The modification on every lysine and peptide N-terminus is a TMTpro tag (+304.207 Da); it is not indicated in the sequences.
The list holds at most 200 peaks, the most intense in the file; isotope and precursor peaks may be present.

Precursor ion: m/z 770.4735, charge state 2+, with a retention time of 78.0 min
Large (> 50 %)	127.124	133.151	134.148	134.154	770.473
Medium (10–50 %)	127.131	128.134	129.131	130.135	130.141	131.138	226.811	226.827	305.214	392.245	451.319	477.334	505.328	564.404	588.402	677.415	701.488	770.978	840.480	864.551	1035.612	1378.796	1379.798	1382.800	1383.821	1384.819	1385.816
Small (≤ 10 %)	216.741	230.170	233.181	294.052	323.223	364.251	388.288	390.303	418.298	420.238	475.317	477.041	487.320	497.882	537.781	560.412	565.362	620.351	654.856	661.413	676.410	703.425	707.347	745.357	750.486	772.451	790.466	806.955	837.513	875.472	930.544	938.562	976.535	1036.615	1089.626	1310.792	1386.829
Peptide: SIPTSWLK (confidence 0.99)
Formula: C60[13C]14H120N12[15N]4O18
Monoisotopic mass: 1538.9318 Da
Mass error: +0.4 ppm
Matched intensity: 69%
Cleavages seen: 7 of 7
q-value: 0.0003
Order not fixed by the main ion series: none
Matched peaks:
127.124,reporter
127.131,reporter
128.134,reporter
129.131,reporter
130.135,reporter
130.141,reporter
131.138,reporter
133.151,reporter
134.148,reporter
134.154,reporter
305.214,whole tag
364.251,a1
392.245,b1
451.319,y1
477.334,a2
487.320,b2-18
505.328,b2
564.404,y2
703.425,b4
750.486,y3
770.473,parent^2+
770.978,parent^2+ isotope
772.451,b5-18
790.466,b5
837.513,y4
938.562,y5
976.535,b6
1035.612,y6
1036.615,y6 isotope
1089.626,b7

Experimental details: Protein cleavage by trypsin. Acquired on Orbitrap Fusion Lumos.